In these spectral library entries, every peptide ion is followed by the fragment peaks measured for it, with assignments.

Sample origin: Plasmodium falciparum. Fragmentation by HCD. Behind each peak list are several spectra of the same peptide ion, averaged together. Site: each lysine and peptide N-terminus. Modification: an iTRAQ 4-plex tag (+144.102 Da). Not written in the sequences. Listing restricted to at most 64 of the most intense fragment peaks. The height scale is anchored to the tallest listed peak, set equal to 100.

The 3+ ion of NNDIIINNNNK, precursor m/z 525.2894
110.0712	8	?
129.1021	3	?
136.0756	5	?
145.1079	9	cleaved tag
145.1135	2	?
175.1189	2	?
183.1128	1	?
184.0718	3	?
195.0409	2	?
199.1813	2	?
212.0675	7	?
228.1355	4	internal-IN
228.1828	7	?
229.0941	5	internal-NN
230.0772	2	internal-ND
244.6160	2	?
259.1535	5	b1+
287.1595	1	?
291.2157	22	y1+
301.2005	3	?
309.0846	2	?
325.1505	1	?
326.1113	2	?
348.6577	1	?
357.1722	2	?
371.2067	3	?
373.1972	7	b2+
387.2504	2	y2-H2O+
388.2329	7	y2-NH3+
390.2232	2	?
405.2596	18	y2+
416.2393	2	?
471.1980	2	b3-NH3+
485.2503	3	?
486.2201	6	?
488.2242	100	b3+
502.2766	6	y3-NH3+
519.3032	12	y3+
529.2890	2	?
573.3138	6	a4+
582.2657	1	?
584.2796	1	b4-NH3+
599.3010	7	?
600.3152	4	?
601.3085	80	b4+
616.3201	7	y4-NH3+
626.3017	1	?
633.3469	10	y4+
643.3319	2	?
644.3146	2	?
686.4020	3	a5+
696.3122	3	?
712.3987	2	?
713.3326	6	?
714.3940	43	b5+
730.3630	16	y5-NH3+
741.3323	2	?
747.3894	13	y5+
758.3573	5	?
809.3935	2	?
826.4211	4	?
828.4754	2	?
843.4491	6	y6-NH3+
860.4733	4	y6+
ID confidence: 99%

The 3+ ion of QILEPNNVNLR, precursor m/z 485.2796
102.0553	23	E immonium
110.0715	19	?
127.0872	4	?
129.1027	12	?
130.0501	5	?
130.0869	6	?
136.0762	24	?
141.1027	4	?
145.1084	33	cleaved tag
147.1136	7	?
158.0927	9	y1-NH3+
167.0819	9	?
169.0978	4	?
175.1194	45	y1+
179.6327	10	?
181.0976	6	?
184.1084	6	internal-PN-CO
186.1241	6	internal-NV-CO
200.1399	13	internal-NL-CO
201.1247	5	?
209.0927	11	?
212.1035	27	internal-PN
214.1193	9	internal-NV
228.1353	9	internal-NL
229.0936	6	internal-NN
229.1561	21	?
230.1995	11	?
245.1737	10	a1+
250.1727	6	?
271.1781	8	y2-NH3+
273.1689	92	b1+
288.2040	16	y2+
291.2156	39	?
305.6890	4	?
309.1204	7	?
326.1471	9	internal-PNN
328.1628	5	internal-NNV
358.2585	12	a2+
363.1672	5	?
368.1937	6	?
378.2490	4	?
385.2212	18	y3-NH3+
385.2718	5	?
386.2533	100	b2+
402.2474	67	y3+
404.3018	6	?
412.2319	8	?
413.7322	6	y7++
420.2601	11	?
471.3429	12	a3+
499.3384	56	b3+
501.3158	31	y4+
511.3010	7	?
581.3064	8	?
598.3329	9	y5-NH3+
600.3875	5	a4+
615.3599	39	y5+
628.3815	49	b4+
695.3490	5	?
712.3768	12	y6-NH3+
729.4029	25	y6+
740.3719	9	?
809.4300	9	y7-NH3+
826.4560	14	y7+
ID confidence: 99%

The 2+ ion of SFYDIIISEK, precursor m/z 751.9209
110.0714	20	?
129.1021	8	?
136.0759	41	Y immonium
145.1079	38	cleaved tag
145.1133	29	?
166.0866	18	?
175.1086	8	?
175.1189	9	?
183.1494	10	?
204.1461	8	a1+
228.1809	11	?
230.2013	7	?
232.1415	27	b1+
258.1941	12	?
291.2157	80	y1+
328.1143	14	?
343.2095	9	?
377.2045	10	?
379.2117	17	b2+
388.2328	7	?
402.2479	7	y2-H2O+
405.2590	38	?
420.2588	18	y2+
444.2588	43	?
462.1964	12	?
507.2909	68	y3+
514.2800	17	a3+
518.3435	29	?
542.2744	17	b3+
558.3024	35	?
620.3754	48	y4+
631.4287	16	?
644.3444	8	?
657.3016	100	b4+
671.3862	22	?
703.8839	8	?
717.8854	8	?
733.4592	36	y5+
740.4097	9	?
742.9620	10	?
743.4636	11	?
744.5089	10	?
758.4191	11	?
766.3127	9	?
770.3854	41	b5+
831.5430	29	?
837.3771	9	?
838.4597	14	?
838.9584	16	?
846.5433	30	y6+
852.4641	9	?
853.4900	13	?
871.5048	7	?
872.5060	8	?
883.4653	16	b6+
961.5693	19	y7+
976.6076	7	?
984.5942	10	?
1058.6735	13	?
1124.6299	10	y8+
1244.7416	11	?
1271.7040	10	y9+
1357.8260	10	?
1358.7155	21	?
ID confidence: 99%

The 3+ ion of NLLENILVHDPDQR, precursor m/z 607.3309
110.0714	10	H immonium
136.0757	14	?
145.1085	12	cleaved tag
157.1085	6	y1-H2O+
163.1196	6	?
175.1188	9	y1+
212.1032	7	?
253.0934	17	internal-HD
259.1521	9	b1+
267.1562	9	?
268.1410	6	?
285.1676	7	y2-H2O+
286.1512	22	y2-NH3+
291.2149	73	?
303.1777	85	y2+
372.2366	11	b2+
388.2684	12	?
402.2466	7	?
404.2990	27	?
428.1756	7	?
428.2746	10	?
446.2543	6	?
451.2473	7	?
454.2785	14	?
457.3262	6	a3+
459.2571	8	?
465.1734	9	internal-HDPD
475.3359	6	?
485.3202	17	b3+
502.2608	6	?
508.2673	25	?
515.2579	100	y4+
517.3839	9	?
525.3271	17	?
552.3376	6	?
566.2745	11	?
590.3652	9	?
592.7545	14	?
601.3720	7	?
615.3693	8	?
617.3400	15	?
630.2850	20	y5+
639.3080	14	?
640.9197	9	?
645.3702	8	?
649.2980	6	?
653.3679	13	b10++
699.8209	9	?
700.3765	11	?
714.3941	15	?
728.4066	66	b5+
735.3359	7	?
759.4019	6	b12++
767.3431	34	y6+
770.4336	8	?
813.4976	6	a6+
827.4795	20	?
841.4906	41	b6+
863.4362	7	?
866.4097	17	y7+
892.5466	6	?
903.4773	6	?
954.5760	13	b7+
979.4982	6	y8+
ID confidence: 99%